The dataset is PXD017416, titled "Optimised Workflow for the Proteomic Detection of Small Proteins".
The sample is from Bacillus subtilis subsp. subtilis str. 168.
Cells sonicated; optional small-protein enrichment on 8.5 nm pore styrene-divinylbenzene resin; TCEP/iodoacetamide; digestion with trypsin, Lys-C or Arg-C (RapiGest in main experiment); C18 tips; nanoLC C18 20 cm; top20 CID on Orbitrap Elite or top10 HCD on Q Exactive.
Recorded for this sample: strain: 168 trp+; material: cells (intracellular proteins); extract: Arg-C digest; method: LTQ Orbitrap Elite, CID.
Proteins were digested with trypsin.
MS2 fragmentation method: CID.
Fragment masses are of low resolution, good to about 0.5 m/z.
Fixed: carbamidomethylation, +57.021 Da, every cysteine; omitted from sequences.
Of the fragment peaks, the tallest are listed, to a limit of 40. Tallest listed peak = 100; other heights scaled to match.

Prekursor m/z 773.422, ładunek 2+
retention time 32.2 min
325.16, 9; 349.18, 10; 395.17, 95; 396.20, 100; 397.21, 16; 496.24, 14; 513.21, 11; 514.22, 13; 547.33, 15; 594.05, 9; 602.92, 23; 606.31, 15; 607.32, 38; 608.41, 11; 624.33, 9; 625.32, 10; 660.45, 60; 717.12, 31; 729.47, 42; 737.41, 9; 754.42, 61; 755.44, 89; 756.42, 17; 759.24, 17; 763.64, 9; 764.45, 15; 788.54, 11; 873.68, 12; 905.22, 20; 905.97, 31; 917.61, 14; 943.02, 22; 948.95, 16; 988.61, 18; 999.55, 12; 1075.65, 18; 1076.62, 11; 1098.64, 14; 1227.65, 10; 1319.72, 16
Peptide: ILDQ[Deamidated]SAEKIVETAK
Estimated confidence: 0.98
Mods: deamidation on Q4 | Elemental formula: C67H116N16O25 | Theoretical neutral mass: 1544.8298 Da | Bond coverage: 11 of 13 | Protein: Small ribosomal subunit protein uS10 (rpsJ, P21471) | Species: Bacillus subtilis | Observed mass: 1544.829 Da | Order taken from the database: T12-K14
Peak assignments:
547.33: y5
660.45: y6 +I
788.54: y7 +K
395.17: y7 2+
917.61: y8 +E
988.61: y9 +A
1075.65: y10 +S
602.92: y11 2+ +Q[Deamidated]
1319.72: y12 +D
717.12: y13 2+ +L
999.55: b9
1098.64: b10 +V
1227.65: b11 +E
594.05: y11-H2O 2+
764.45: parent-H2O 2+
1076.62: y10 iso1